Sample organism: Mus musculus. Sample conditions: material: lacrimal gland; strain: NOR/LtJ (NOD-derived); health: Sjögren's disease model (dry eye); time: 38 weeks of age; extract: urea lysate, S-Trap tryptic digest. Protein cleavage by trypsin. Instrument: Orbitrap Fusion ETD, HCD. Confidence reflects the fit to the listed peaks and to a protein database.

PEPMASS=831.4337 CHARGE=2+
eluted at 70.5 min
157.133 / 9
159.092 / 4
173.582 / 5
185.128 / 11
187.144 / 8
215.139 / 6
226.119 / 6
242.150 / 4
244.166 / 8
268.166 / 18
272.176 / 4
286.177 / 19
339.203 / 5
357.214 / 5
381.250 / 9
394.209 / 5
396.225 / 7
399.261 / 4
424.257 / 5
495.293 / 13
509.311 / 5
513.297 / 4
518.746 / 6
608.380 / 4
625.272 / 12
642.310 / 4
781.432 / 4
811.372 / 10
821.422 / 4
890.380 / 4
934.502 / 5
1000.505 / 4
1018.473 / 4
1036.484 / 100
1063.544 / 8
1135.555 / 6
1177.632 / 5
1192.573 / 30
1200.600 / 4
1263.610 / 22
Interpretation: AITIAGVPQSVTEC(+45.99)VK
Chance of being right: 99%
Modifications: methylthio (MMTS) blocking on C14
Elemental formula: C71H124N18O23S2
Theoretical neutral mass: 1660.8528 Da
Error: +0.0 ppm
Share of listed intensity explained: 74%
Bonds covered: 8 of 15
Protein: Poly(rC)-binding protein 1 (Pcbp1, P60335)
Location: 145-160
Measured neutral mass: 1660.853 Da
Peaks accounted for: 625.272 = y5; 811.372 = y7; 1036.484 = y9; 518.746 = y9++; 1135.555 = y10; 1192.573 = y11; 1263.610 = y12; 185.128 = b2; 286.177 = b3; 399.261 = b4; 1018.473 = y9-H2O; 268.166 = b3-H2O; 381.250 = b4-H2O; 509.311 = b6-H2O; 608.380 = b7-H2O; 157.133 = a2; 187.144 = IT-CO internal; 215.139 = IT internal; 226.119 = PQ internal; 242.150 = IAG internal; 642.310 = PQSVTE internal